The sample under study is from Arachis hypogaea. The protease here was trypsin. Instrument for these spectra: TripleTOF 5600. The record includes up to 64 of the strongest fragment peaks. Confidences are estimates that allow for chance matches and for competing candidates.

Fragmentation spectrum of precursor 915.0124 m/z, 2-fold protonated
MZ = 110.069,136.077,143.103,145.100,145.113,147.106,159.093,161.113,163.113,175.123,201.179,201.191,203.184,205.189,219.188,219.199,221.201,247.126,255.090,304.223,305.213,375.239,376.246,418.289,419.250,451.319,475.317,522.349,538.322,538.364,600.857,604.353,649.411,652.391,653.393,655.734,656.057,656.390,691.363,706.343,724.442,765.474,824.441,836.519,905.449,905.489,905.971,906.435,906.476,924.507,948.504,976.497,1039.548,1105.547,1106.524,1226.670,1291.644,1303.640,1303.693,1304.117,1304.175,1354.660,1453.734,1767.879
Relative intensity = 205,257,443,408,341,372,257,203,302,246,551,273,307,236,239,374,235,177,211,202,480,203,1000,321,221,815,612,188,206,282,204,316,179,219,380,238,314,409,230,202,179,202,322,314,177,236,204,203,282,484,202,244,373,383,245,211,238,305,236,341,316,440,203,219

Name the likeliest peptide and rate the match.
(itraq8)-AVEWDAEWSK(itraq8)
Estimated probability: 0.99

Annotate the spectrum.
ion	m/z
y1	451.319
y3	724.442
y5	924.507
y6	1039.548
y8	1354.660
y9	1453.734
b1	376.246
b2	475.317
b3	604.353
b5	905.449
b6	976.497
b7	1105.547
b8	1291.644
a6	948.504
parent-H2O++	905.971
parent-NH3++	906.476
immonium W	159.093
intact tag	305.213

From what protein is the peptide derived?
Asparagine synthetase [glutamine-hydrolyzing] (Ahy_B09g098235, A0A444XRE2), residues 536 to 545 (shared; other genes: 3).